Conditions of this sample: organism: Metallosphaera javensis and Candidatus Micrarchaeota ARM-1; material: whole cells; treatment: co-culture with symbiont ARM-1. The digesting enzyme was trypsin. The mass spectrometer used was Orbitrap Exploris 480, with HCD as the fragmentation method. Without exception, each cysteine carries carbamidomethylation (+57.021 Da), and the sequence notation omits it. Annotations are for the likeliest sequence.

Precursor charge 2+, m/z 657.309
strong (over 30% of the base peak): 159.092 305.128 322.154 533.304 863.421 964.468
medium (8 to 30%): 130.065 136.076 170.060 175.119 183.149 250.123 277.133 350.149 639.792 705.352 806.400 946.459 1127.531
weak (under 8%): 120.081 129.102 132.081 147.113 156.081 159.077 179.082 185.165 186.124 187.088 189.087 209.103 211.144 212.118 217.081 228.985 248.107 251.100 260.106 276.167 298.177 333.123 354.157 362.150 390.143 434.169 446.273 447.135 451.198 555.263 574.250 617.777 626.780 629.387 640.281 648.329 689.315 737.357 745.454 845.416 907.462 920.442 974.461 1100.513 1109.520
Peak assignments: 175.119 y1 +R; 276.167 y2 +T; 446.273 y4 +GL; 533.304 y5 +S; 648.329 y6 +D; 705.352 y7 +G; 806.400 y8 +T; 863.421 y9 +G; 964.468 y10 +T; 1127.531 y11 +Y; 350.149 b2 +WY; 451.198 b3 +T; 845.416 y9-H2O; 946.459 y10-H2O; 1109.520 y11-H2O; 555.263 y11-H2O++; 322.154 a2; 159.077 internal-TG; 136.076 Y immonium; 159.092 W immonium
Best candidate: WYTGTGDSGLTR
Match confidence: 99%
Monoisotopic mass: 1312.6048 Da; Intensity explained: 62%; Backbone bonds with an ion: 10 of 11; Neutral mass: 1312.603 Da; Order not fixed by the main ion series: G9-L10